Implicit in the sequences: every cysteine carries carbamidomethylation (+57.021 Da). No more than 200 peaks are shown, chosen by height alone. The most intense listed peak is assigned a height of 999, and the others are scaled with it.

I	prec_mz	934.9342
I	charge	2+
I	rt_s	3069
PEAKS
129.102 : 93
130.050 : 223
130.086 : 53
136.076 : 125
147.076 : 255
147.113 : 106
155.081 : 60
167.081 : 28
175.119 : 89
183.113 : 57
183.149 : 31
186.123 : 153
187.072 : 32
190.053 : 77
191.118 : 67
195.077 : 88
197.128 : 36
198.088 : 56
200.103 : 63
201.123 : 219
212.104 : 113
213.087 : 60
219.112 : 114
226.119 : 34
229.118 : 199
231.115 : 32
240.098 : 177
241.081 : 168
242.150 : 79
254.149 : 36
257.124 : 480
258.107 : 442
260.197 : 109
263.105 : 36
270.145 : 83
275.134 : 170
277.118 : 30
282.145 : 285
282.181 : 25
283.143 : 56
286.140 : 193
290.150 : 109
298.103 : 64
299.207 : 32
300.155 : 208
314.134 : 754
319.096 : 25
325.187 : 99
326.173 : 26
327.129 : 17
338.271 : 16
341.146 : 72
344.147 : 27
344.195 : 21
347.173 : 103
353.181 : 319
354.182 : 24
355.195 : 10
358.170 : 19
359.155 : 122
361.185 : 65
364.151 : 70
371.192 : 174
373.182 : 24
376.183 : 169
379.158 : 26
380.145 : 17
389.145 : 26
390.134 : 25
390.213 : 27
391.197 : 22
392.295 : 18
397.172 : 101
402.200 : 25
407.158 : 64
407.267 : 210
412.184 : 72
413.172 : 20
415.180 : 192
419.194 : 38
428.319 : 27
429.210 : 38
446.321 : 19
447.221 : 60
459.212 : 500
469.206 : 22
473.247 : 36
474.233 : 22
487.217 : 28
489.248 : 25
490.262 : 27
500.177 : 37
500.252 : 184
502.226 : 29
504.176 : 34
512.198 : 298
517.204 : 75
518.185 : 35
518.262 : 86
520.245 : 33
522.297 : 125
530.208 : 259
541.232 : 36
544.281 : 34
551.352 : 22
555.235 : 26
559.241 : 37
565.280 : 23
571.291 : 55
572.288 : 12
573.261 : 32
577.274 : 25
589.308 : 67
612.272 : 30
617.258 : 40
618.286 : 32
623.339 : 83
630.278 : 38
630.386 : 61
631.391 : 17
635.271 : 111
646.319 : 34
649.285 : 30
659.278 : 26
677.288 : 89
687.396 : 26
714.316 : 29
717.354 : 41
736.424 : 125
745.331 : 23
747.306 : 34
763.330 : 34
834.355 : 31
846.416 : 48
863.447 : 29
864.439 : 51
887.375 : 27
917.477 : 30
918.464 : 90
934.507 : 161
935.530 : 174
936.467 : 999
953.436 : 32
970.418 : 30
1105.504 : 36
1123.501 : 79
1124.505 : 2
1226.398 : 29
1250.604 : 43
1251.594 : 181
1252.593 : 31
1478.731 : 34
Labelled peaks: y(1) at 147.076, y(2) at 275.134, y(3) at 376.183, y(4) at 447.221, b(2) at 229.118, b(3) at 300.155, b(4) at 371.192, b(5) at 518.262, b(6) at 589.308, b(7) at 717.354, b(8) at 864.439, b(11) at 1123.501, y(1)-NH3 at 130.050, y(2)-H2O at 257.124, y(2)-NH3 at 258.107, y(3)-H2O at 358.170, y(3)-NH3 at 359.155, y(4)-H2O at 429.210, b(3)-H2O at 282.145, b(4)-H2O at 353.181, b(5)-H2O at 500.252, b(6)-H2O at 571.291, b(8)-H2O at 846.416, b(11)-H2O at 1105.504, a(2) at 201.123, a(5) at 490.262, internal VAA at 242.150, internal AAF at 290.150, internal DLD at 344.147, internal FAQ at 347.173, internal AAFA at 361.185, internal FGSD at 407.158, internal DLDA at 415.180, b(4)-H2O 13C at 354.182, b(11) 13C at 1124.505
Matches: {"EVAAFAQFGSDLDAATQQ": 0.98}
Modifications: none | Chemical formula: C81H121N21O30 | Precursor error: -2.7 ppm | Cleavages seen: 12 of 17 | From protein: ATP synthase F(1) complex subunit alpha, mitochondrial (Atp5f1a, Q03265) | Location: 442-459 | Measured neutral mass: 1867.854 Da | Specificity: one end was not made by the enzyme | Residues whose order the peaks leave open: E1-V2, G9-D11, L12-A14

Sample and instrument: The specimen is from Mus musculus. Sample conditions: strain: C57BL/6; material: knee joint cartilage; health: osteoarthritis (anterior cruciate ligament transection). The proteins underwent trypsin digestion. The spectra were recorded on Q Exactive HF.